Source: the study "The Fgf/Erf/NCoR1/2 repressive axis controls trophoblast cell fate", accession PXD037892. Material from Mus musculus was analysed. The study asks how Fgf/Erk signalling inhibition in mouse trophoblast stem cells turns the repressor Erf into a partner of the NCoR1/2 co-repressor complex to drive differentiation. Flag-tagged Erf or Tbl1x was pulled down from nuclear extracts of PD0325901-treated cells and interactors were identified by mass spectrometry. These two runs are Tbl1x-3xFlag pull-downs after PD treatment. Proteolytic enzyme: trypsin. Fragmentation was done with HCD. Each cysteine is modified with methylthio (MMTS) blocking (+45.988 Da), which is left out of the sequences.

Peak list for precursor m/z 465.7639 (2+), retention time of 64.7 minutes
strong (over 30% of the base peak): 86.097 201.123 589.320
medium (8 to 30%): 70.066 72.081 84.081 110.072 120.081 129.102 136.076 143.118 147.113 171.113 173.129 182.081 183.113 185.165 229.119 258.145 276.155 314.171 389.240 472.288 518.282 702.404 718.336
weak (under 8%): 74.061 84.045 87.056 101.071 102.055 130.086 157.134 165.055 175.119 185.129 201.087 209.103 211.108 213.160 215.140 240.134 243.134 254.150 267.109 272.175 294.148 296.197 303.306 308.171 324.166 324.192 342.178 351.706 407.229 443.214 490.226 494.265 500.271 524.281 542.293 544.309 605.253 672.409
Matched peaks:
147.113 → y(1)
276.155 → y(2)
389.240 → y(3)
518.282 → y(4)
589.320 → y(5)
702.404 → y(6)
351.706 → y(6)²⁺
229.119 → b(2)
129.102 → y(1)-H2O
130.086 → y(1)-NH3
258.145 → y(2)-H2O
500.271 → y(4)-H2O
211.108 → b(2)-H2O
324.192 → b(3)-H2O
102.055 → a(1)
201.123 → a(2)
157.134 → int IA-CO
185.129 → int IA
185.165 → int VI-CO
201.087 → int AE
213.160 → int VI
215.140 → int EI-CO
243.134 → int EI
314.171 → int IAE
443.214 → int AEIE
72.081 → imm(V)
84.045 → imm(E-H2O)
84.081 → imm(K-NH3)
86.097 → imm(L/I)
Best match: EVIAEIEK
Confidence: 0.90
Could also be: none found
Modifications: none | Elemental formula: C41H71N9O15 | Monoisotopic mass: 929.5070 Da | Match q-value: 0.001 | Protein match: Telomere-associated protein RIF1 (Rif1, Q6PR54) | Protein positions: 44-51 | Order not shown by the fragments: E1-V2